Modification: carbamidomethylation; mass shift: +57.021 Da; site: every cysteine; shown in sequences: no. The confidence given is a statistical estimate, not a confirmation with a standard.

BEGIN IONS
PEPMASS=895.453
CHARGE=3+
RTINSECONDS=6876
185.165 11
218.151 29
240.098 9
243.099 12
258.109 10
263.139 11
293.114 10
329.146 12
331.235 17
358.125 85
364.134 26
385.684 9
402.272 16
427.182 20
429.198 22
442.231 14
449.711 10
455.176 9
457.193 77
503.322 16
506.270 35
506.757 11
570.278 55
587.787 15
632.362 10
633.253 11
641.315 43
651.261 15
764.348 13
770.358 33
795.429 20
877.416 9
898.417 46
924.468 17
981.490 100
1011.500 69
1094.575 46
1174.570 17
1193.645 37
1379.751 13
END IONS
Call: (+26.02)-TDDVLAEQLYMSVVIGEYETAIAK, high, 90%
Monoisotopic mass: 2683.3303 Da
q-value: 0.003
Observed mass: 2683.337 Da
Assigned peaks: y2 +AK (218.151); y3 +I (331.235); y4 +A (402.272); y5 +T (503.322); y6 +E (632.362); y7 +Y (795.429); y8 +E (924.468); y9 +G (981.490); y10 +I (1094.575); y11 +V (1193.645); y13 +SV (1379.751); b2 +(+26.02)-TD (243.099); b3 +D (358.125); b4 +V (457.193); b5 +L (570.278); b6 +A (641.315); b7 +E (770.358); b8 +Q (898.417); b9 +L (1011.500); b10 +Y (1174.570); a4 (429.198); EQ-H2O internal (240.098); EQ internal (258.109); EY internal (293.114); AEQ internal (329.146); LAEQ internal (442.231)

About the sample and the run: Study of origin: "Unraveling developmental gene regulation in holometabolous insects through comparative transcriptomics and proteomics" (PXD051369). The biological material was derived from Bombyx mori. The protein sample was treated with trypsin for digestion. Run on Orbitrap Exploris 480, fragmented with HCD.